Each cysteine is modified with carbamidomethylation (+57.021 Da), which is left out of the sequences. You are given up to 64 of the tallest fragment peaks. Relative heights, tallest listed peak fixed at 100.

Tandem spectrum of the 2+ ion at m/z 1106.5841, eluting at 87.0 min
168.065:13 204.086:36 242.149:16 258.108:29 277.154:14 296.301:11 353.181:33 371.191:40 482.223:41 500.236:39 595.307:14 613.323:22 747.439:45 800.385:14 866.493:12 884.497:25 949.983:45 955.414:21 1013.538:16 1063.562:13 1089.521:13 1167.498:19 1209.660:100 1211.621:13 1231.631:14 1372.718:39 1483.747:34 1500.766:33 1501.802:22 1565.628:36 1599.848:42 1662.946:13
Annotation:
int. LQ: 242.149
int. QE: 258.108
b3-H2O: 353.181
b3: 371.191
b4-H2O: 482.223
b4: 500.236
b5-H2O: 595.307
b5: 613.323
y6: 747.439
y7-H2O: 866.493
y7: 884.497
y8: 1013.538
y10: 1209.660
y11: 1372.718
y12-NH3: 1483.747
y13: 1599.848
Best candidate: ELQELVQYPVEHPDKFLK
How sure: 99%
Modifications: none; Chemical formula: C103H158N24O30; Monoisotopic mass: 2211.1576 Da; Backbone bonds with an ion: 8 of 17; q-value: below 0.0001; Protein's organism: Homo sapiens; Residues the ladder does not order: E1-Q3, V6-Q7, P9-V10, P13-K18

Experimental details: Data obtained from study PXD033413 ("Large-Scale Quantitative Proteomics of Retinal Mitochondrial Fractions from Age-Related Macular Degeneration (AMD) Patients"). Organism: Homo sapiens. Recorded for this sample: material: retinal pigment epithelium, organelle-enriched fraction; clinical group: early AMD (Minnesota Grading System stage 2). Cleavage enzyme: trypsin. Instrument used: Orbitrap Fusion Lumos.